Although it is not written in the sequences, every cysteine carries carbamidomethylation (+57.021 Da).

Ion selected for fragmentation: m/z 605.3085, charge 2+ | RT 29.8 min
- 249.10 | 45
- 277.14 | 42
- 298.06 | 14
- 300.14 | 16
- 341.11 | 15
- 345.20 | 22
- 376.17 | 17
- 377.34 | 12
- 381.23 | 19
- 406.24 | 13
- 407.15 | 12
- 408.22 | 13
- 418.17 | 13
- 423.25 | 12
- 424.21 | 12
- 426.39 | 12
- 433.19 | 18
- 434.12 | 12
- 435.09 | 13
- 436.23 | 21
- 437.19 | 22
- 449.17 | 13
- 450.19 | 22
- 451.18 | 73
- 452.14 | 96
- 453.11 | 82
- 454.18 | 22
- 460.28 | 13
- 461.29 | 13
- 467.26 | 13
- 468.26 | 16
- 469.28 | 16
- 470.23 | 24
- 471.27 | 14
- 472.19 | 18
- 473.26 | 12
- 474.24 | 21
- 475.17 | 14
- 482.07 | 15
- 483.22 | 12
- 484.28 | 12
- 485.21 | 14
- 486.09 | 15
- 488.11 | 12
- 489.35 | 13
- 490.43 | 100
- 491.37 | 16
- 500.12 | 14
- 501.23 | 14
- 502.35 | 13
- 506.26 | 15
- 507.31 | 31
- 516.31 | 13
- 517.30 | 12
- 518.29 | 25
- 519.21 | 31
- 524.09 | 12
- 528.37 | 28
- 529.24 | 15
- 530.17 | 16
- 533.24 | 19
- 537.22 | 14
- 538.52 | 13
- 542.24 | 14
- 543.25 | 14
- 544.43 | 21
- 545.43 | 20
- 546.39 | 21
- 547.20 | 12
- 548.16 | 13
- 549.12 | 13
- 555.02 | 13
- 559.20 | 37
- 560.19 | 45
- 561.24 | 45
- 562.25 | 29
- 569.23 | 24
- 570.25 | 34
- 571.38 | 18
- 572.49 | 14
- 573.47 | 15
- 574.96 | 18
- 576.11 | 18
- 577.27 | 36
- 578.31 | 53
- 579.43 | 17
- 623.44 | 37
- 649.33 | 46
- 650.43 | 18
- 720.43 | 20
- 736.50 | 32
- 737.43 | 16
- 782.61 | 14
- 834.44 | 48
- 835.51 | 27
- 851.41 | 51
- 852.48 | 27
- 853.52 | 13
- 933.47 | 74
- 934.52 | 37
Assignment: LYVNAAAASDSK
How sure: confident, 99%
Formula: C52H84N14O19; Monoisotopic mass: 1208.6037 Da; Bonds covered: 7 of 11; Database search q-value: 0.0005; Protein match: Heat shock protein (TCDM_05266, V5DFF3); Precursor neutral mass: 1208.602 Da
Annotated peaks:
m/z 490.43: b4
m/z 933.47: y10
m/z 578.31: y6
m/z 834.44: y9
m/z 649.33: y7
m/z 249.10: a2
m/z 277.14: b2
m/z 934.52: y10 isotope
m/z 507.31: y5
m/z 835.51: y9 isotope
m/z 436.23: y4
m/z 720.43: y8
m/z 650.43: y7 isotope
m/z 472.19: b4-18
m/z 579.43: y6 isotope
m/z 376.17: b3
m/z 491.37: b4 isotope
m/z 543.25: b5-18

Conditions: The material is from Trypanosoma cruzi Dm28c. Enzyme used for proteolysis: trypsin. The experiment used LTQ Orbitrap XL ETD as its mass spectrometer. Low-resolution MS/MS; allow 0.5 m/z on fragment masses.